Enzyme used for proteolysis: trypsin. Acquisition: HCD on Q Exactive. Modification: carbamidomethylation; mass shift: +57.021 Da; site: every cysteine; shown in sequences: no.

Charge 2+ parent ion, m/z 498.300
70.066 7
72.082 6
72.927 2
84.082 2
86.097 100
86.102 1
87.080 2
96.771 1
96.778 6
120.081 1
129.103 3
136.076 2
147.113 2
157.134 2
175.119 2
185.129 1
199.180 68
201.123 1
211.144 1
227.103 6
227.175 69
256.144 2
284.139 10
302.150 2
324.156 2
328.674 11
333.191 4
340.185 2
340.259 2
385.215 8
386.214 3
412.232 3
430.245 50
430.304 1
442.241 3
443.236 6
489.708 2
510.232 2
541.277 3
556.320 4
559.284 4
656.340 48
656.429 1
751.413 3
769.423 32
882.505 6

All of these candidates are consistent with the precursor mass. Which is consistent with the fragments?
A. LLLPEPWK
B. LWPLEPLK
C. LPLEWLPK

The peptide is LLLPEPWK (A).

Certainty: near certain
Identified fragments:
y1	147.113
y2	333.191
y3	430.245
y4	559.284
y5	656.340
y5(2+)	328.674
y6	769.423
y6(2+)	385.215
y7	882.505
b2	227.175
b3	340.259
y1-H2O	129.103
y3-H2O	412.232
y4-H2O	541.277
y6-H2O	751.413
a2	199.180
internal LP	211.144
internal PE	227.103
internal PW-CO	256.144
internal PW	284.139
internal PEP	324.156
internal LPE	340.185
internal PEPW	510.232
imm. P	70.066
imm. K-NH3	84.082
imm. L/I	86.097